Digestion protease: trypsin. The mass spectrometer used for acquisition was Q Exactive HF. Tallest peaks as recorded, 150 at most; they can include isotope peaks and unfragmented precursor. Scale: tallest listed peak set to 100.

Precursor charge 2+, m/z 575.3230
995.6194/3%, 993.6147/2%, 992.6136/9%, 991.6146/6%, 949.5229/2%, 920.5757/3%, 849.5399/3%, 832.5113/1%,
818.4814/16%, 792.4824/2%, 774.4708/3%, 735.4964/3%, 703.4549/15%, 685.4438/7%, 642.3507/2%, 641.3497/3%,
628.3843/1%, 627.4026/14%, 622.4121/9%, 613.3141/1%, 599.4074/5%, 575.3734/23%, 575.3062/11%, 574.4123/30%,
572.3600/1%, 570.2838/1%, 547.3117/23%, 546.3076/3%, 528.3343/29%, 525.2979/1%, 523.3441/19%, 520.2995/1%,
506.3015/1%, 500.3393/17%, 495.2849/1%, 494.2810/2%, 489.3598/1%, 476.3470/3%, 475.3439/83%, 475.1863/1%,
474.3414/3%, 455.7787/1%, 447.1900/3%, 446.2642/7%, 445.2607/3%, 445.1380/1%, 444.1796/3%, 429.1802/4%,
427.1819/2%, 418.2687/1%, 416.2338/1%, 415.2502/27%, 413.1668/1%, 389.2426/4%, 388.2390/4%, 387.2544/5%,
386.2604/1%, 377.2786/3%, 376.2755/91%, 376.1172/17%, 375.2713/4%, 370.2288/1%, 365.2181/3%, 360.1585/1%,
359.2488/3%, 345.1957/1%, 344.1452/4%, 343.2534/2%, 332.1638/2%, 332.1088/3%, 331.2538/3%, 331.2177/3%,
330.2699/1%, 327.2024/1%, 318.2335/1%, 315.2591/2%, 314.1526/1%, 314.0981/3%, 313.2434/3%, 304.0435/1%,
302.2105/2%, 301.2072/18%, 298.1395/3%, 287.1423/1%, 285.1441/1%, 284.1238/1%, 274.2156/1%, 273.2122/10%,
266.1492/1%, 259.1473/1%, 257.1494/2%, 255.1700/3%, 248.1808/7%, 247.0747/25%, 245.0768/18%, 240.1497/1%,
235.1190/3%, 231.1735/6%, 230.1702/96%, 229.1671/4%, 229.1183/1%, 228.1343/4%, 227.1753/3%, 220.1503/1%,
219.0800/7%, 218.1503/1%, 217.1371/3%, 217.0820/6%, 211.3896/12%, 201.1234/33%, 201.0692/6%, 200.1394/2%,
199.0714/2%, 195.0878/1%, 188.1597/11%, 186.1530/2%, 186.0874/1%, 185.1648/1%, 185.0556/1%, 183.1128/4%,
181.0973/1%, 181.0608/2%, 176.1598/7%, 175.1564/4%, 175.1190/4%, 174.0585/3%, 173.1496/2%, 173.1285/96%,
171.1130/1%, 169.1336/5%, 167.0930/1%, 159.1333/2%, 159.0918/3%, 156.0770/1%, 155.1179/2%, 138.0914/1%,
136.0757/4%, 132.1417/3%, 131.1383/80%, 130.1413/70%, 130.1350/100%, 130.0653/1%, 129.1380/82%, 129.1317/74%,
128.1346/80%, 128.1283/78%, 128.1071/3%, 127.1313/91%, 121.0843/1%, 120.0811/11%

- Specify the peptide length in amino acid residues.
  It contains 8 residues.

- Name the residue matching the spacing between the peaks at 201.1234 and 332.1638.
  The observed gap, 131.0404, agrees with the residue mass of methionine (M), 131.0405.

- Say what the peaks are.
  376.2755 = y1 | 475.3439 = y2 | 703.4549 = y4 | 818.4814 = y5 | 949.5229 = y6 | 201.1234 = b2 | 332.1638 = b3 | 447.1900 = b4 | 359.2488 = y1-17 | 685.4438 = y4-18 | 183.1128 = b2-18 | 314.1526 = b3-18 | 429.1802 = b4-18 | 173.1285 = a2 | 344.1452 = int. DEV | 360.1585 = int. LMD | 376.1172 = int. MDE | 475.1863 = int. MDEV | 230.1702 = cleaved tag | 127.1313 = reporter ion | 128.1283 = reporter ion | 128.1346 = reporter ion | 129.1317 = reporter ion | 129.1380 = reporter ion | 130.1350 = reporter ion | 130.1413 = reporter ion | 131.1383 = reporter ion | 132.1417 = reporter ion isotope | 231.1735 = cleaved tag isotope | 377.2786 = y1 isotope | 476.3470 = y2 isotope

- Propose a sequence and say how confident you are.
  #1 SLMDEVVK[+229.1629] | 95%

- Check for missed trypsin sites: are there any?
  Zero missed sites.

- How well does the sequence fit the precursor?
  The m/z should be 575.3230 in theory, so the error is 0.0 ppm.

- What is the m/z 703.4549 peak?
  Ion: y4. m/z: 703.4549. Corresponds to the last 4 residues (EVVK), charge 1+.